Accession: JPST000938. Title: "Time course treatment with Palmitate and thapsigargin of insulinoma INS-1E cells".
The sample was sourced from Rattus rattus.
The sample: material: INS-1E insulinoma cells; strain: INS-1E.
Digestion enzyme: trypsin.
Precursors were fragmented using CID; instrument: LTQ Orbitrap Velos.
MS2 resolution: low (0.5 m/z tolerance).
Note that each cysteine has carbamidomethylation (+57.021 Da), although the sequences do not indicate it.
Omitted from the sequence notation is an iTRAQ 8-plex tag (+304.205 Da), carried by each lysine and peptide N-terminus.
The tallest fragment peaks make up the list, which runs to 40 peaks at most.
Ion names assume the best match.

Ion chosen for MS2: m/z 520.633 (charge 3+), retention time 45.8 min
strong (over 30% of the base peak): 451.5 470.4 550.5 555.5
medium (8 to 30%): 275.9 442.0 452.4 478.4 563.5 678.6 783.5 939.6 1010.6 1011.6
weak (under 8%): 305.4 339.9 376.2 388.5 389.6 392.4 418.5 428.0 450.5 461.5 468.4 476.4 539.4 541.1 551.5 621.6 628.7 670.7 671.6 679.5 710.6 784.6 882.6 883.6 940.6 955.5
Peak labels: y1 +K at 451.5; y2 +V at 550.5; y2(2+) at 275.9; y3 +A at 621.6; y4 +G at 678.6; y4(2+) at 339.9; b1 +Y at 468.4; b2 +A at 539.4; b4 +ED at 783.5; b4(2+) at 392.4; b5 +V at 882.6; b5(2+) at 442.0; b6 +G at 939.6; b6(2+) at 470.4; b7 +A at 1010.6; b8(2+) +V at 555.5; b6-18(2+) at 461.5; y1+i at 452.4; y2+i at 551.5; y4+i at 679.5; b4+i at 784.6; b5+i at 883.6; b6+i at 940.6; b7+i at 1011.6
Best candidate: YAEDVGAVK (99%)
Modified residues: only the fixed ones; Chemical formula: C56[13C]14H114N16[15N]2O21; Calculated mass: 1558.8816 Da; Explained intensity: 85%; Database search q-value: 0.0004; Protein match: CWC25 spliceosome-associated protein homolog (Cwc25, A0A8I5ZK98)